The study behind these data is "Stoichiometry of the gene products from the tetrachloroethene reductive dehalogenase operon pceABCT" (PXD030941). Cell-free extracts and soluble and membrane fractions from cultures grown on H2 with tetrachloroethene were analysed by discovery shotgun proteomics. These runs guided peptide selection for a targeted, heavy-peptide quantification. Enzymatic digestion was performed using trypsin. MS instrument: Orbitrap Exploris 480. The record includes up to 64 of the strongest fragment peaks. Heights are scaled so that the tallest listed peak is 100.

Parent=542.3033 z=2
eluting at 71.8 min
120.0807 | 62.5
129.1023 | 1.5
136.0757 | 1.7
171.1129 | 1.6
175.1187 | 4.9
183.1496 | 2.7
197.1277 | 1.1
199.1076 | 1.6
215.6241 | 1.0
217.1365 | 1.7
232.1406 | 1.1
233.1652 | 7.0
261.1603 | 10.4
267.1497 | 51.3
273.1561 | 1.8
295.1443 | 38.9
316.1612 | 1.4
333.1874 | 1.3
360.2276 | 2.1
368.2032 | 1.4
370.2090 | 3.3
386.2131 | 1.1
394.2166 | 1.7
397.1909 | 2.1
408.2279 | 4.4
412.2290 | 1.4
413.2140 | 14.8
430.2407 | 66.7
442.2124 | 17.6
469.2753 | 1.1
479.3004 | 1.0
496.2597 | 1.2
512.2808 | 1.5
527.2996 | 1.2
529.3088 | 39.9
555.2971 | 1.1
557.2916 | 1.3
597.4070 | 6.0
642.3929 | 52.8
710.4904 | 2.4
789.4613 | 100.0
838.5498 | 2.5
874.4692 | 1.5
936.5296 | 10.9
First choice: FFFLVPTGR
P(correct): 0.99
Other contenders: none close
Theoretical neutral mass: 1082.5913 Da | Cleavages seen: 8 of 8 | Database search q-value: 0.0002
Annotation: immonium F = 120.0807, internal-PT-28 = 171.1129, y1 = 175.1187, internal-VP = 197.1277, internal-PT = 199.1076, y4^2 = 215.6241, y2 = 232.1406, internal-FL-28 = 233.1652, internal-FL = 261.1603, a2 = 267.1497, b2 = 295.1443, y3-17 = 316.1612, y3 = 333.1874, internal-FLV = 360.2276, internal-FFL = 408.2279, y4-18 = 412.2290, y4-17 = 413.2140, y4 = 430.2407, b3 = 442.2124, y5-17 = 512.2808, a4 = 527.2996, y5 = 529.3088, b4 = 555.2971, y6 = 642.3929, y7 = 789.4613, y8 = 936.5296